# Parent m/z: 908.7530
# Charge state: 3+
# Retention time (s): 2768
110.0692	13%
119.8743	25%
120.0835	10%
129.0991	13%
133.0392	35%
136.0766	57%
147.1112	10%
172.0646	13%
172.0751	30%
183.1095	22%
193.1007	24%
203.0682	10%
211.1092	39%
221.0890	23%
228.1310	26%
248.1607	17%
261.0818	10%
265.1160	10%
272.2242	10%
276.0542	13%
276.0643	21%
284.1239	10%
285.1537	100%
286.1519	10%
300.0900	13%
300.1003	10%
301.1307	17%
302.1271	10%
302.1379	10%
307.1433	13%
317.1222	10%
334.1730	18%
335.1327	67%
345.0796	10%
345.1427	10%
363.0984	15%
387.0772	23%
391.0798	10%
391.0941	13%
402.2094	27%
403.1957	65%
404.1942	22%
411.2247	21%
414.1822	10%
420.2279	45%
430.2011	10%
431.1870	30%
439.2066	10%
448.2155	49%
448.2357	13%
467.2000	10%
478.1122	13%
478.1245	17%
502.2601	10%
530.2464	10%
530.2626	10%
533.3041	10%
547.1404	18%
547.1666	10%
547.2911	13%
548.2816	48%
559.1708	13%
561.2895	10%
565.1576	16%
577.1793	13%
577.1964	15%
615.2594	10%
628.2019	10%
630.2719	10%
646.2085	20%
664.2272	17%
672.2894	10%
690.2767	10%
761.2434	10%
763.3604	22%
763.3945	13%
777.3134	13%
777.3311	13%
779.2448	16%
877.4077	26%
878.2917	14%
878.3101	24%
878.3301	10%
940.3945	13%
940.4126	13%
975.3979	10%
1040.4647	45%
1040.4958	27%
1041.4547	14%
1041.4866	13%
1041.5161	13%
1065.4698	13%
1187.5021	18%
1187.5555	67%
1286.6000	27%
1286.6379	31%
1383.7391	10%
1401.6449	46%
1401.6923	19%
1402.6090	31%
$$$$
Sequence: LNGYLVSDC(+57.02)DSVDVFYNSQHYTK
Posterior probability: 0.50
Could also be: LNGYIVSDC(+57.02)DSVDVFYNSQHYTK, 0.50
Neutral mass: 2723.237 Da
Peak identities (top candidate): H immonium 110.07 | F immonium 120.08 | y1-H2O 129.10 | C(cam) immonium 133.04 | Y immonium 136.08 | y1 147.11 | b2-NH3 211.11 | b2 228.13 | y2 248.16 | internal VSD-H2O 284.12 | b3 285.15 | b3 isotope 286.15 | internal VSD 302.13 | internal GYL 334.17 | internal NGY 335.13 | internal SDC(+57.02)-H2O 345.08 | internal SDC(+57.02) 363.10 | internal DC(+57.02)D 391.09 | y3 411.22 | b4-H2O 430.20 | b4-NH3 431.19 | y7++ 439.21 | b4 448.22 | internal NSQH 467.20 | internal SDC(+57.02)D 478.12 | y4-H2O 530.26 | a5 533.30 | y4 548.28 | b5 561.29 | y6 763.36 | y7 877.41 | y8 1040.46 | y8 isotope 1041.45 | y9 1187.56 | y10 1286.60 | y11 1401.64

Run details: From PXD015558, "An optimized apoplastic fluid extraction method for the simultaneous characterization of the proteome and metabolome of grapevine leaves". The sample is from Vitis vinifera. The sample: material: leaf apoplastic fluid; extract: apoplastic proteins, methanol/ammonium acetate precipitated, in-gel trypsin digest. The protease used was trypsin. The instrument was TripleTOF 6600.